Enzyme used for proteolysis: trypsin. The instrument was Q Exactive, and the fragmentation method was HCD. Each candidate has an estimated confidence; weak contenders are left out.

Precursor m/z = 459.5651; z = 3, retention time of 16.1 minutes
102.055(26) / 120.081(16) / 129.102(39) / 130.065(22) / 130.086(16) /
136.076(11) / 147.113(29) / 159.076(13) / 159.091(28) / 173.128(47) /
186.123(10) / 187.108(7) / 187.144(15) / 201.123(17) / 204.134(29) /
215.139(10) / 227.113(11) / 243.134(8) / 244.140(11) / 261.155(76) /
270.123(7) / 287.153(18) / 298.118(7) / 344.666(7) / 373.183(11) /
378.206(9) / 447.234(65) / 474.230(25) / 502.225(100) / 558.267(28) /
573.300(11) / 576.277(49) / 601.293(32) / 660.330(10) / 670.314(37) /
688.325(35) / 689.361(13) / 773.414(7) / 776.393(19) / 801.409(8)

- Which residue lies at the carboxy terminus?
  Lysine, written K.

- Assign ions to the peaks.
  y1 +K = 147.113; y2 +G = 204.134; y3 +G = 261.155; y4 +W = 447.234; y5 +E = 576.277; y6 +L = 689.361; y7 +S = 776.393; b2 +SR = 244.140; b3 +E = 373.183; b4 +E = 502.225; b5 +V = 601.293; b6 +S = 688.325; b6^2 = 344.666; b7 +L = 801.409; y1-H2O = 129.102; y1-NH3 = 130.086; y2-H2O = 186.123; y2-NH3 = 187.108; y5-H2O = 558.267; b2-NH3 = 227.113; b6-H2O = 670.314; a4 = 474.230; a5 = 573.300; a6 = 660.330; a7 = 773.414; int. SL-CO = 173.128; int. SL = 201.123; int. LE-CO = 215.139; int. LE = 243.134; imm. E = 102.055; imm. W = 159.091

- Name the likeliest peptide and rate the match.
  SREEVSLEWGGK
Assignment confidence: secure

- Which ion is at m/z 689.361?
  The annotation at m/z 689.361 is y6, which stands for the last 6 residues (LEWGGK), charge 1+.

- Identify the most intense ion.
  The peak at m/z 502.225 is assigned to b4, which represents the first 4 residues (SREE), charge 1+.

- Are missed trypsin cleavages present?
  Uncut after R2; total 1.

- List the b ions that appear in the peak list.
  b2, b3, b4, b5, b6 and b7.